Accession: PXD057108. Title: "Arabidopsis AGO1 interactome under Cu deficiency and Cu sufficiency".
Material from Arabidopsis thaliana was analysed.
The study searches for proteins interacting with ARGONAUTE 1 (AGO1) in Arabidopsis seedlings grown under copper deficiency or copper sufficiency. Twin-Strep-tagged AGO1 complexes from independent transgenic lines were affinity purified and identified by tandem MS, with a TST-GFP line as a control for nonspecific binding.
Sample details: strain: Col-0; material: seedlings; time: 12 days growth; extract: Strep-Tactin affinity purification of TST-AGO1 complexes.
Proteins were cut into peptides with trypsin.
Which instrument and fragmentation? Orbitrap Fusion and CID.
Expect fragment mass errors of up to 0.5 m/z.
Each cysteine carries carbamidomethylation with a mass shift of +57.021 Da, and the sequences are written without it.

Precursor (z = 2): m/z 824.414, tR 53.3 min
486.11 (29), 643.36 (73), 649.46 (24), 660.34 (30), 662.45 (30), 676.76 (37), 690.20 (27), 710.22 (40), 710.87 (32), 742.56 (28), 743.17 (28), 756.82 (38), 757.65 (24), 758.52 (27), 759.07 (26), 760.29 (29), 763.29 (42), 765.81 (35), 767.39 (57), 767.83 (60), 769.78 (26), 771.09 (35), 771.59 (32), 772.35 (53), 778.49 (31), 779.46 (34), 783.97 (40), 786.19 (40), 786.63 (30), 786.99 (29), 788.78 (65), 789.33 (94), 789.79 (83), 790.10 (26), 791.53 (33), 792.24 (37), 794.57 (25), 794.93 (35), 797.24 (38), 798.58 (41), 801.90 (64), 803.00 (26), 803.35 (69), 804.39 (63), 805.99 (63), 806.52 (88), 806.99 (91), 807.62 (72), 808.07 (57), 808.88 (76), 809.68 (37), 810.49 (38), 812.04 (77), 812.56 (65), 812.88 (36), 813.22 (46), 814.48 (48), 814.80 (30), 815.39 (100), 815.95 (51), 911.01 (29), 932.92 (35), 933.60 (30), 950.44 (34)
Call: [Acetyl]-SVQEYLDKHMLSR - probable, 90%
PTMs: acetylation on the N-terminus
Monoisotopic mass: 1646.8086 Da
Cleavages seen: 4 of 12
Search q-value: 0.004
Observed mass: 1646.813 Da
Annotated peaks:
486.11 29 b4
643.36 73 y5
649.46 24 b5
660.34 30 unassigned
662.45 30 unassigned
676.76 37 unassigned
690.20 27 unassigned
710.22 40 unassigned
710.87 32 unassigned
742.56 28 unassigned
743.17 28 unassigned
756.82 38 unassigned
757.65 24 unassigned
758.52 27 unassigned
759.07 26 unassigned
760.29 29 unassigned
763.29 42 unassigned
765.81 35 unassigned
767.39 57 unassigned
767.83 60 unassigned
769.78 26 unassigned
771.09 35 unassigned
771.59 32 y6
772.35 53 unassigned
778.49 31 unassigned
779.46 34 unassigned
783.97 40 unassigned
786.19 40 unassigned
786.63 30 unassigned
786.99 29 unassigned
788.78 65 unassigned
789.33 94 unassigned
789.79 83 unassigned
790.10 26 unassigned
791.53 33 unassigned
792.24 37 unassigned
794.57 25 unassigned
794.93 35 unassigned
797.24 38 unassigned
798.58 41 unassigned
801.90 64 unassigned
803.00 26 unassigned
803.35 69 unassigned
804.39 63 unassigned
805.99 63 unassigned
806.52 88 unassigned
806.99 91 unassigned
807.62 72 unassigned
808.07 57 unassigned
808.88 76 unassigned
809.68 37 unassigned
810.49 38 unassigned
812.04 77 unassigned
812.56 65 unassigned
812.88 36 unassigned
813.22 46 unassigned
814.48 48 unassigned
814.80 30 unassigned
815.39 100 precursor-H2O++
815.95 51 unassigned
911.01 29 unassigned
932.92 35 unassigned
933.60 30 unassigned
950.44 34 unassigned